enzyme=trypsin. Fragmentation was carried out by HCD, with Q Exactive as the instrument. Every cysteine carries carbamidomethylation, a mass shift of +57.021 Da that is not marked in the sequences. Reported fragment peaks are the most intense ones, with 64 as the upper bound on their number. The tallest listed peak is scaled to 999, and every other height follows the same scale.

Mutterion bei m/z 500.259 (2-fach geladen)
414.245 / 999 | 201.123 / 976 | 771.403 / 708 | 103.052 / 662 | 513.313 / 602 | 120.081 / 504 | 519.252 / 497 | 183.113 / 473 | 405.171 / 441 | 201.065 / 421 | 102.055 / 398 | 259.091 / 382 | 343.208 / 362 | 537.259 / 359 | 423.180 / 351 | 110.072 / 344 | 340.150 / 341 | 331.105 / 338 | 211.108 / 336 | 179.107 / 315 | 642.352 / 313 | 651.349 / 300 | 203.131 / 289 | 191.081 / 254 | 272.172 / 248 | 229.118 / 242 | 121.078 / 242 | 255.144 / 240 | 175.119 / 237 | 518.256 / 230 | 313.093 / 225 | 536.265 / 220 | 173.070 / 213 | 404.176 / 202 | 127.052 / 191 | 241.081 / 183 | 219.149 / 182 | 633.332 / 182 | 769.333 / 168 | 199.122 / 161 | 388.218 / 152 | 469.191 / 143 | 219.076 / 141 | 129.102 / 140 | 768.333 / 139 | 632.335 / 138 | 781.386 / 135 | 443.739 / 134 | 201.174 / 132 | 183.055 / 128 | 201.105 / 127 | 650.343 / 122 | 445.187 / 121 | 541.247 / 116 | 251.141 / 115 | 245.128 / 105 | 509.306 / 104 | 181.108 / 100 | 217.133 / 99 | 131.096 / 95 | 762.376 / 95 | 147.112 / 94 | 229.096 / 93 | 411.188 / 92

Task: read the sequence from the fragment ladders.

Precursor at m/z 500.259 and 2+, hence neutral mass 998.503 Da.

Start at 19.018 (water plus a proton) and follow the y series from the C-terminus:
y1 175.119: +156.101 = R
y2 272.172: +97.053 = P
y3 343.208: +71.036 = A
y4 414.245: +71.037 = A
y5 513.313: +99.068 = V
y6 642.352: +129.039 = E
y7 771.403: +129.051 = E
End of the y ladder to MH+: 228.11 = a gap, perhaps D + L/I, or E + V, or M + P

Combined: [228.11]EEVAAPR. These steps give only the mass of each gap.

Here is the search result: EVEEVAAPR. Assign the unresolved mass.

EV accounts for the 228.11 gap (calc. 228.111).
Its calculated mass is 998.503 Da, and the precursor gives 998.503.

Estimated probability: 0.99
Fragment matches:
y1 +R: 175.119
y2 +P: 272.172
y3 +A: 343.208
y4 +A: 414.245
y5 +V: 513.313
y6 +E: 642.352
y7 +E: 771.403
b2 +EV: 229.118
y2-NH3: 255.144
b2-H2O: 211.108
b3-H2O: 340.150
b4-H2O: 469.191
a1: 102.055
a2: 201.123